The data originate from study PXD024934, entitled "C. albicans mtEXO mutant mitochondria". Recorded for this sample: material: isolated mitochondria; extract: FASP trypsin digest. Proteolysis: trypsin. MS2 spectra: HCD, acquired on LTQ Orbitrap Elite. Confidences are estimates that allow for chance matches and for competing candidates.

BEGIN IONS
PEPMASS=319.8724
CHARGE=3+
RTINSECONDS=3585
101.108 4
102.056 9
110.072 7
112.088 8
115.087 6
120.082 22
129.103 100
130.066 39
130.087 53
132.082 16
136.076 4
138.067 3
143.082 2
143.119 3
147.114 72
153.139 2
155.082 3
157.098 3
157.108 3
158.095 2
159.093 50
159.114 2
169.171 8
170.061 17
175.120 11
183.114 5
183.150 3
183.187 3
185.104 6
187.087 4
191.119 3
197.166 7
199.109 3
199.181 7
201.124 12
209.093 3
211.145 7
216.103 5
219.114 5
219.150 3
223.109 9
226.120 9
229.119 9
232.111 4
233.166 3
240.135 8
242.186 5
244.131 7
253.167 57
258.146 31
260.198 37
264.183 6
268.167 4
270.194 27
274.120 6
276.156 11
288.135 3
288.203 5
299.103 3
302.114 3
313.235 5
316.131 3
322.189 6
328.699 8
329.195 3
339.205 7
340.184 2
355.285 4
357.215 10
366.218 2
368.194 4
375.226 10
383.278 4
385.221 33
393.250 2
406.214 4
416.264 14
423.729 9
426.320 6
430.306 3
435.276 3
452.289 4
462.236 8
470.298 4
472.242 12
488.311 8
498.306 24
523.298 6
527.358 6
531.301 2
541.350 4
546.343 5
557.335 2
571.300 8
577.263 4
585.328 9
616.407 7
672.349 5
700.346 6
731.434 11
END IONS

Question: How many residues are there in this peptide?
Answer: It contains 8 residues.

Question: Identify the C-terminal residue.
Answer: K, lysine.

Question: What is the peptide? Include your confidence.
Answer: ILDKLDLK - 99%

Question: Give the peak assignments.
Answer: {"y1-H2O": 129.103, "y1": 147.114, "y1-NH3": 130.087, "y2": 260.198, "int DKLD": 472.242, "y6": 731.434, "y3": 375.226, "y3-H2O": 357.215, "y4": 488.311, "y5": 616.407, "a2": 199.181, "y2-H2O": 242.186, "b4": 470.298, "imm. K": 101.108, "b4-H2O": 452.289, "y6^2": 366.218}

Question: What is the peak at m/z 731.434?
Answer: The identity of the m/z 731.434 peak is y6: the last 6 residues (DKLDLK), charge 1+.

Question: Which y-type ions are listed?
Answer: y1, y2, y3, y4, y5 and y6.

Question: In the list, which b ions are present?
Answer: b4.

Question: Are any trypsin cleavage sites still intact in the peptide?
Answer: 1; cleavage was missed after K4.